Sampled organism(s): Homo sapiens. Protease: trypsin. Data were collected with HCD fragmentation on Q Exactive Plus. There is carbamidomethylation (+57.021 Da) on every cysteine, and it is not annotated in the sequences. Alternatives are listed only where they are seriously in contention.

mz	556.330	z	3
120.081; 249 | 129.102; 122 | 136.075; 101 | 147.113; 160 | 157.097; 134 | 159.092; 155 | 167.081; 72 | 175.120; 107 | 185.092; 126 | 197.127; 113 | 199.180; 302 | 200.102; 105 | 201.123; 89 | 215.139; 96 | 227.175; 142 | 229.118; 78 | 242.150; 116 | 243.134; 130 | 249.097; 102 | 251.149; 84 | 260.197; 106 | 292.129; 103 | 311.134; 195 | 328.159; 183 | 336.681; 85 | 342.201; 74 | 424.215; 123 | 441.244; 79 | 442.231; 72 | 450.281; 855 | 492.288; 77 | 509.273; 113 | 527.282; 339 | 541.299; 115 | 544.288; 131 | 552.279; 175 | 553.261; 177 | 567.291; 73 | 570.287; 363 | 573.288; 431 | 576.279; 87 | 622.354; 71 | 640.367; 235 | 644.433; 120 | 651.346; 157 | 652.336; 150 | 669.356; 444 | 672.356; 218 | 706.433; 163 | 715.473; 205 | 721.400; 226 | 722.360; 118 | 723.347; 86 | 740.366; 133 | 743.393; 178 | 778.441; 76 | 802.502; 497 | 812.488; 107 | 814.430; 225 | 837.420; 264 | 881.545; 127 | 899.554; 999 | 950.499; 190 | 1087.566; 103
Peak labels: 129.102 (y1-H2O); 147.113 (y1); 157.097 (int(PS-CO)); 167.081 (int(PS-H2O)); 185.092 (int(PS)); 197.127 (int(VP)); 199.180 (int(LI-CO)); 200.102 (b2); 201.123 (int(EV-CO)); 215.139 (int(IE-CO)); 227.175 (int(LI)); 229.118 (int(EV)); 242.150 (int(QI)); 243.134 (int(IE)); 260.197 (y2); 311.134 (b3-NH3); 328.159 (b3); 342.201 (int(IEV)); 424.215 (b4-NH3); 441.244 (b4); 442.231 (int(AQIE)); 450.281 (y9++); 527.282 (int(PSASAL)); 552.279 (b5-H2O); 553.261 (b5-NH3); 570.287 (b5); 644.433 (y6); 651.346 (b6-H2O); 669.356 (b6); 715.473 (y7); 802.502 (y8); 881.545 (y9-H2O); 899.554 (y9)
Proposed sequence: QAQIEVVPSASALIIK (prob. 0.99)
Elemental formula: C75H131N19O23
Intensity explained: 61%
Bonds covered: 11 of 15
From protein: Large ribosomal subunit protein uL11 (RPL12, P30050)
Measured neutral mass: 1665.968 Da
Residues whose order the peaks leave open: Q1-A2, S11-I14